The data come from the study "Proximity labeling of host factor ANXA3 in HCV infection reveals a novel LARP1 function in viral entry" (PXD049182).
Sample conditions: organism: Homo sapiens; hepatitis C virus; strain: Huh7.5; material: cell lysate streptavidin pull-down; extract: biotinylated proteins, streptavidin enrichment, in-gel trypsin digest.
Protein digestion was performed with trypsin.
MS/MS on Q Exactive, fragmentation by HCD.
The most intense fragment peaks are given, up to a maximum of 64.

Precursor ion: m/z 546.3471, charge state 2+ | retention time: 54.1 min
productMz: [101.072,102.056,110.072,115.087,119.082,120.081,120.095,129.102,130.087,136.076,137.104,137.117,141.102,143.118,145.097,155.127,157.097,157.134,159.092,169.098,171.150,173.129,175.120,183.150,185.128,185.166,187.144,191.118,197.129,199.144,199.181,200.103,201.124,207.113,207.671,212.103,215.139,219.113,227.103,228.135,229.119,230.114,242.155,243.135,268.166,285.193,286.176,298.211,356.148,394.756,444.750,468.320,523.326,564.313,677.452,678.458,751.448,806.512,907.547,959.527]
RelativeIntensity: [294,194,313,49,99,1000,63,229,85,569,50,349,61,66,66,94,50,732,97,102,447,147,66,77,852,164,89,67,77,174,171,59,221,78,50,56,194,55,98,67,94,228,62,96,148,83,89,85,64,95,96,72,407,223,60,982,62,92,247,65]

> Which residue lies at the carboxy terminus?
Arginine [R].

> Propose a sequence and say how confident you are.
ALTQPLGLLR(+10.01) (0.99)

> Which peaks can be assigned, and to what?
298.211: y2
468.320: y4
678.458: y6
806.512: y7
185.128: b2
286.176: b3
268.166: b3-H2O
157.134: a2
101.072: imm(Q)

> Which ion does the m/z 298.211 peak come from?
m/z 298.211 is assigned as y2, that is, the last 2 residues (LR), charge 1+.

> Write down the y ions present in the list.
y2, y4, y6 and y7.

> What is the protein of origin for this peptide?
Myeloid-associated differentiation marker (MYADM, Q96S97, Homo sapiens), residues 31 to 40.